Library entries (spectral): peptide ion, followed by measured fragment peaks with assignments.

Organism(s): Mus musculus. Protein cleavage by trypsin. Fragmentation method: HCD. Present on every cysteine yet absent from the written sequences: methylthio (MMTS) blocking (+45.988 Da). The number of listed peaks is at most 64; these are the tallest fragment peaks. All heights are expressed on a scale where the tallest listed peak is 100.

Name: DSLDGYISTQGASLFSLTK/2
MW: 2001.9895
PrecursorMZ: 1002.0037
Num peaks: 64
147.113 23 y1
155.081 8
178.221 23
178.231 19
183.149 6
190.053 27
201.123 17 SL internal
203.066 18 b2
211.144 6
219.149 8
229.119 8 LD internal
230.150 7 y2-H2O
240.134 9
247.144 19
248.160 18 y2
258.145 17
268.166 9
270.145 16
286.139 7 LDG internal
298.140 27 b3-H2O
302.150 21
316.149 8 b3
321.109 7
336.119 27 DGY internal
387.240 8
403.229 6
416.182 8
421.208 8 GYIS internal
431.177 8 b4
448.276 51 y4
449.205 9 LDGY internal
451.146 9
470.188 7 b5-H2O
488.199 6 b5
518.226 7
536.236 7
549.220 9
588.231 6
594.275 8
595.345 43 y5
605.257 8
606.249 6
623.266 17 a6
633.252 25 b6-H2O
651.262 22 b6
708.429 16 y6
749.325 6
757.365 6
795.460 28 y7
839.388 9
923.520 50 y9
1034.555 9 y10-NH3
1051.579 16 y10
1149.518 7
1150.518 9
1152.630 37 y11
1221.639 6 y12-H2O
1222.641 6 y12-NH3
1239.659 100 y12
1296.592 6
1297.590 16
1352.743 61 y13
1425.655 7
1573.822 7
Probability correct: 99%

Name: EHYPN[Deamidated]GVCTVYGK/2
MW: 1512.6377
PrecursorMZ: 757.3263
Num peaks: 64
147.113 14 y1
167.055 11
173.128 7
175.119 16
178.230 13
183.113 8
199.108 4
200.139 41
204.135 13 y2
221.103 12
225.043 10
227.102 10
228.134 8
239.095 17
244.165 9
249.098 64 b2-H2O
250.082 7
260.197 9
267.109 100 b2
299.062 75
312.157 7
331.235 10
341.145 15
355.070 20
359.028 40
367.197 17 y3
369.176 8 PN[Deamidated]GV internal
412.161 16 b3-H2O
415.037 31
427.183 27
429.088 17
430.172 81 b3
454.231 8
498.220 32
503.109 11
542.745 11 y10²⁺
568.311 7
630.358 9
632.307 39
657.324 8
700.280 9
709.393 32
718.296 4
727.895 13
739.342 4
743.443 13
761.351 11
814.473 9
860.416 21
872.400 15 y8
879.448 8
879.953 10
881.352 8
897.444 11
907.961 21
942.471 8
965.473 25
987.426 16 y9
1014.478 9
1022.987 65
1066.467 8 y10-H2O
1079.526 12
1084.479 87 y10
1247.539 18 y11
Probability correct: 99%

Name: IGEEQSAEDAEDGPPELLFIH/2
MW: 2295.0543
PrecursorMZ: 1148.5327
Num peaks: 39
141.094 3
143.629 4
144.375 4
156.076 33 y1
171.113 5 b2
178.225 100
183.211 4
187.071 6
201.086 4
224.213 4
227.101 5
244.092 5
258.108 7
269.160 17 y2
316.114 7 GEE internal
324.155 7 PPE internal
341.219 5
357.177 7
416.178 6 EQSA internal
416.228 22 y3
437.241 6 PPEL internal
529.312 6 y4
550.324 8 PPELL internal
557.252 6 b5
622.435 5
629.657 5
642.402 5 y5
697.394 6 PPELLF internal
754.416 7
965.545 15 y8
1022.565 20 y9
1025.756 6
1040.960 6
1045.567 8
1137.588 6 y10
1328.640 10
1443.654 7
1452.682 9 y13
1581.743 6 y14
Probability correct: 99%